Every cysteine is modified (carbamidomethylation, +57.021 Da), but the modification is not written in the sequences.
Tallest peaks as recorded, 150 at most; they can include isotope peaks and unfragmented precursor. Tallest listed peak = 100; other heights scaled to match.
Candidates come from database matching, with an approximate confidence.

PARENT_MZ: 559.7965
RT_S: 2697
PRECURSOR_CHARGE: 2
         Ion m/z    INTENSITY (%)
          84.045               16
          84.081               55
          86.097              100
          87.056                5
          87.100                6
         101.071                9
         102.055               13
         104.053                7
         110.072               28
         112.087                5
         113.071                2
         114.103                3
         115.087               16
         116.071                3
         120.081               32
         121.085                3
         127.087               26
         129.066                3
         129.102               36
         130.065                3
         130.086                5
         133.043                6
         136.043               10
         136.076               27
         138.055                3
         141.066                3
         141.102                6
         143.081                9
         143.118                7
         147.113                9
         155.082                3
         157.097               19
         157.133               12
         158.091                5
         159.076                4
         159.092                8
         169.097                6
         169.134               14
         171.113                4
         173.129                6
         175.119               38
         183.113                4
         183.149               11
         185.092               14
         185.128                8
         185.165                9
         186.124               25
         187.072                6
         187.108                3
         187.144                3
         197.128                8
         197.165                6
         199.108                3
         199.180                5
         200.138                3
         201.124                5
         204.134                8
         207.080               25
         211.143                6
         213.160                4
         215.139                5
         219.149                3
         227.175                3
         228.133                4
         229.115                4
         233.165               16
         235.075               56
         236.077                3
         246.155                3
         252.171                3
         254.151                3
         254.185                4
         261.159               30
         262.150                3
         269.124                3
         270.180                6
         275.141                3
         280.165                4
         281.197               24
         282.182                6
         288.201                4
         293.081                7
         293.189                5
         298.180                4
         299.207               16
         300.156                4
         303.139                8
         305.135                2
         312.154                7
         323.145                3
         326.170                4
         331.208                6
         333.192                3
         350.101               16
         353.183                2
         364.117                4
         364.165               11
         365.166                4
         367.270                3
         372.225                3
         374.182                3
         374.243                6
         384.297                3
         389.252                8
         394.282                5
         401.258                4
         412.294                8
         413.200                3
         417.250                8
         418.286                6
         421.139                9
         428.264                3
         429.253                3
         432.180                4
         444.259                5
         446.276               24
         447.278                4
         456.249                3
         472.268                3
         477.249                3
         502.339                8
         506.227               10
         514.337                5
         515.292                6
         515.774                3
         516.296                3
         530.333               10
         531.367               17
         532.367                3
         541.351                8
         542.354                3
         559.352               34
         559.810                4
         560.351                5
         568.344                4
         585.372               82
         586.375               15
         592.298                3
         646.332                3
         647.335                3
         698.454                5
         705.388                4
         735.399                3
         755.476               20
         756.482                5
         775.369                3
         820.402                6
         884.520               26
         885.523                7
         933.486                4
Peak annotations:
- imm. E-H2O, 84.05
- imm. L/I, 86.10
- imm. L/I isotope, 87.10
- imm. E, 102.06
- imm. M, 104.05
- imm. R-NH3, 112.09
- y1-NH3, 158.09
- y1, 175.12
- a2, 207.08
- b2, 235.08
- b2 isotope, 236.08
- y2, 288.20
- y5(2+), 293.19
- int EGL, 300.16
- int M[Dioxidation]EG, 350.10
- b3, 364.12
- y3-NH3, 372.23
- y3, 389.25
- b4, 421.14
- y5-NH3, 568.34
- y5, 585.37
- y5 isotope, 586.38
- y6, 698.45
- y7, 755.48
- y7 isotope, 756.48
- y8, 884.52
- y8 isotope, 885.52
Interpretation: AM[Dioxidation]EGLPVTIR (0.85)
Theoretical neutral mass: 1117.5801 Da
Precursor mass error: -1.5 ppm
Explained intensity: 34%
Backbone bonds with an ion: 7 of 9
Measured neutral mass: 1117.578 Da

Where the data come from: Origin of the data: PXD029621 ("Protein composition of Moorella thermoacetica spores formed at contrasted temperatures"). Sample source (organism): Moorella thermoacetica ATCC 39073. Cleavage enzyme: trypsin. Instrument used: Exactive Plus. Fragmentation used: HCD.